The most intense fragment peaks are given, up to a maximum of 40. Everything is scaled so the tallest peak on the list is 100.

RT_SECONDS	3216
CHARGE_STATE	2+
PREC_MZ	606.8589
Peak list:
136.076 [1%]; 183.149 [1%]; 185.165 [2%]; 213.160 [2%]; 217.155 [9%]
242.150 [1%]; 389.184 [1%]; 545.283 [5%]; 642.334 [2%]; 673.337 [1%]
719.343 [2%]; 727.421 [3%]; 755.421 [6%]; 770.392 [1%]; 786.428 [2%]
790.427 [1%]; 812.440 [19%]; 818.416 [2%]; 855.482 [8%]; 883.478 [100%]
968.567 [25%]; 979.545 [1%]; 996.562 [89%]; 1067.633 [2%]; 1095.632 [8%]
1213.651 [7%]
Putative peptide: RPYQPLGALVV (0.99)
PTMs: none | Molecular formula: C57H93N15O14 | Calculated mass: 1211.7026 Da | Error: +0.5 ppm | Measured neutral mass: 1211.703 Da | Residues whose order the peaks leave open: R1-Q4
Explained peaks: {"y2": 217.155, "b4": 545.283, "b5": 642.334, "b6": 755.421, "b7": 812.440, "b8": 883.478, "b9": 996.562, "b10": 1095.632, "b9-NH3": 979.545, "a6": 727.421, "a8": 855.482, "a9": 968.567, "a10": 1067.633, "internal-LV-CO": 185.165, "internal-LV": 213.160, "internal-LGA": 242.150, "internal-PYQ": 389.184, "Y immonium": 136.076}

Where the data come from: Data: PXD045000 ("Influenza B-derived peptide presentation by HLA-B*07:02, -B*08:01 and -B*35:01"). Origin (species): Homo sapiens. Sample details: strain: C1R.B*07:02; material: B-lymphoblastoid cells; genotype: transfected with HLA-B*07:02; treatment: uninfected; extract: HLA class I peptides immunopurified with W6/32 antibody; fraction: pool 6. The workflow contained no protease digestion step. Acquisition was done on Q Exactive.